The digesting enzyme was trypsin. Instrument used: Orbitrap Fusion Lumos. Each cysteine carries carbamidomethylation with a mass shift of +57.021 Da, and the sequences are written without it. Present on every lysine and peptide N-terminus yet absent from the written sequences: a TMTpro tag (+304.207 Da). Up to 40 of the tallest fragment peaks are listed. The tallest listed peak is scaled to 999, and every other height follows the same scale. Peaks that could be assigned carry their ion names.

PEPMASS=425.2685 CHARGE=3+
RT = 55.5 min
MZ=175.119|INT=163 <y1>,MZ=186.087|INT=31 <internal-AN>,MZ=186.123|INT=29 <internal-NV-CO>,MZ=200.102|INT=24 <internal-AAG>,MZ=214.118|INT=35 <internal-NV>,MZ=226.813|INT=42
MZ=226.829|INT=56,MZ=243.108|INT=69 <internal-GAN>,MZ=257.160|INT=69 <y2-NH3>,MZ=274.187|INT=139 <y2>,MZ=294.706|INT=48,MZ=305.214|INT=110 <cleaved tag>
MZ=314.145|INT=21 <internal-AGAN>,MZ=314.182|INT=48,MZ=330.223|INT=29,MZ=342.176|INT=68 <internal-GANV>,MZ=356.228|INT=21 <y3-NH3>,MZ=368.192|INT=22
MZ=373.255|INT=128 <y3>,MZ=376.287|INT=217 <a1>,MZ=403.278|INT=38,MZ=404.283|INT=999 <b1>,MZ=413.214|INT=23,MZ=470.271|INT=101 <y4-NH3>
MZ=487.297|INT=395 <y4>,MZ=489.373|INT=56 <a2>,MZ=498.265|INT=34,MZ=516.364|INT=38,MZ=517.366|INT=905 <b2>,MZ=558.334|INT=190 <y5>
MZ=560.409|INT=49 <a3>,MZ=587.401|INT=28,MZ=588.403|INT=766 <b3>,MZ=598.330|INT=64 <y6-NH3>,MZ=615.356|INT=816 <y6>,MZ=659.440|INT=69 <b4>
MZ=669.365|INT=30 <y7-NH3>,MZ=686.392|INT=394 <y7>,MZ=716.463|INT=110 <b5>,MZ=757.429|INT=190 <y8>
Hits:
* VIAAGANVVR: firm
Elemental formula: C50[13C]7H101N15[15N]2O15; Matched intensity: 94%; Cleavages seen: 9 of 9